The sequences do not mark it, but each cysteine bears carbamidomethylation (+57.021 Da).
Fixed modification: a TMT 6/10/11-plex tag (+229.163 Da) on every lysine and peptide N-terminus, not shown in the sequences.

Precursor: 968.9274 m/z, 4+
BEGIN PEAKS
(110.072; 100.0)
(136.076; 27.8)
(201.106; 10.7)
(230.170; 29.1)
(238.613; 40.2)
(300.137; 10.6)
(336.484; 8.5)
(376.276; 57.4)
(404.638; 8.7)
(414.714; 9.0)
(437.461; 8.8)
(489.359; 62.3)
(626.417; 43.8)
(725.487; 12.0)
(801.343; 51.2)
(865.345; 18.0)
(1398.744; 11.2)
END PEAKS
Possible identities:
1. EM[Oxidation]EDDPAGHHNEYEGIPMAEEY[Phospho]DYVHLK [outside chance]
2. EM[Oxidation]EDDPAGHHNEY[Phospho]EGIPMAEEYDYVHLK [outside chance]
3. EM[Oxidation]EDDPAGHHNEYEGIPMAEEYDY[Phospho]VHLK [outside chance]
Same sequence; the site is what is uncertain.
Measured neutral mass: 3871.680 Da
Explained peaks, taking the likeliest candidate:
  110.072 imm(H)
  136.076 imm(Y)
  230.170 whole tag
  300.137 internal-PMA
  376.276 y1
  489.359 y2
  626.417 y3
  725.487 y4
  801.343 b5-CH4SO
  865.345 b5

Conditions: The origin of the sample is Homo sapiens. Recorded for this sample: material: epithelial cells; health: HER2-positive breast cancer; extract: phosphotyrosine immunoprecipitation and IMAC phosphopeptide enrichment. Enzyme: trypsin. Run on Q Exactive, fragmented with HCD.